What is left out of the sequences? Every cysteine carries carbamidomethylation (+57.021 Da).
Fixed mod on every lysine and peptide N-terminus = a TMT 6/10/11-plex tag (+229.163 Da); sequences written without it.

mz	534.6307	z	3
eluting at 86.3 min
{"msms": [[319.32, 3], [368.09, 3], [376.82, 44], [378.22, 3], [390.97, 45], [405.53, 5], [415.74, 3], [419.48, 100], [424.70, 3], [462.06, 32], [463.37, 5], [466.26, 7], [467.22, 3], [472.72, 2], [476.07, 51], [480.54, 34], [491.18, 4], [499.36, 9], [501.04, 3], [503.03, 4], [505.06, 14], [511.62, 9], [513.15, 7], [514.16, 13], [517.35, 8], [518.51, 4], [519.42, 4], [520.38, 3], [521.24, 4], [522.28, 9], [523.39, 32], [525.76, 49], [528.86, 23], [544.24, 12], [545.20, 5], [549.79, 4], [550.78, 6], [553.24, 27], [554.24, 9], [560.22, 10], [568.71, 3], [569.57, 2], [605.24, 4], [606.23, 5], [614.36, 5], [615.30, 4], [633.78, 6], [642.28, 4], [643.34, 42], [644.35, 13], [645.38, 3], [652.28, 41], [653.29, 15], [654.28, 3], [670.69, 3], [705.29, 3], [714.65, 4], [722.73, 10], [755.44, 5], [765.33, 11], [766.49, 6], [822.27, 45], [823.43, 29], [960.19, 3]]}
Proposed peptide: WQVHGIVSFGSR (99%)
Modified residues: only the fixed ones
Backbone bonds with an ion: 8 of 11
From protein: Chymotrypsin-like elastase family member 2A (CELA2A, P08217)
Position in protein: 229-240
Species: Homo sapiens
Fragment annotation:
419.48 b5++
476.07 b6++
525.76 b7++
822.27 y8
390.97 b4++
643.34 b3
652.28 y6
480.54 y9++
823.43 y8 isotope
553.24 y5
528.86 precursor-H2O+++
653.29 y6 isotope
644.35 b3 isotope
544.24 b2
765.33 y7
560.22 b8-NH3++ or b8-H2O++
554.24 y5 isotope
466.26 y4
766.49 y7 isotope
545.20 b2 isotope
642.28 b9++

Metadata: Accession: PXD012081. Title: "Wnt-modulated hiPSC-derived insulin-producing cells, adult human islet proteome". The sample originates from Homo sapiens. Sample details: run type: fraction series; material: hiPSC-derived pancreatic endocrine cells and adult pancreatic islets (mixed in TMT pool); extract: basic pH reversed-phase peptide fraction. The digestion used trypsin. Data were collected with CID fragmentation on Orbitrap Fusion. Fragments were measured at unit resolution, so match them within 0.5 m/z.